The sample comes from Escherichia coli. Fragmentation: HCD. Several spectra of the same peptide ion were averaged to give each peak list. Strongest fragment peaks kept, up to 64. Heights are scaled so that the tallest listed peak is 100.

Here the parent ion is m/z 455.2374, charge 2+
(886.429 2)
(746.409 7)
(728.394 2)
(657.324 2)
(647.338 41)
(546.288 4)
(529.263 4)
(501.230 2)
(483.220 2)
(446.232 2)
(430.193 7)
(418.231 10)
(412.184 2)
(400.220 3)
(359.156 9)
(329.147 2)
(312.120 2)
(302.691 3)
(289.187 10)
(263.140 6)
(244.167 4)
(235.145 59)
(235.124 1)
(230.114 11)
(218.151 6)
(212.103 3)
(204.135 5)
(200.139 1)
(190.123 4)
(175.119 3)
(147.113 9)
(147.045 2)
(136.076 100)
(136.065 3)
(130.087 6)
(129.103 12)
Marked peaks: y1+ 147.11; y2+ 218.15; y3+ 289.19; y4+ 418.23; y5+ 546.29; y6+ 647.34; y7+ 746.41; b2+ 263.14; y1-H2O+ 129.10; y1-NH3+ 130.09; y2-H2O+ 200.14; y4-H2O+ 400.22; y5-NH3+ 529.26; y7-H2O+ 728.39; a2+ 235.15; precursor-H2O++ 446.23; internal TQ-H2O 212.10; internal TQ 230.11; internal QEA 329.15; internal TQE 359.16; internal TQEA 430.19; Imm-Y 136.08
Best match: YVTQEAAK
Conf.: firm, 99%
Mods: none
Formula: C40H64N10O14
Calculated mass: 908.4603 Da
Explained intensity: 90%
Taxon: Escherichia coli
Order taken from the database: none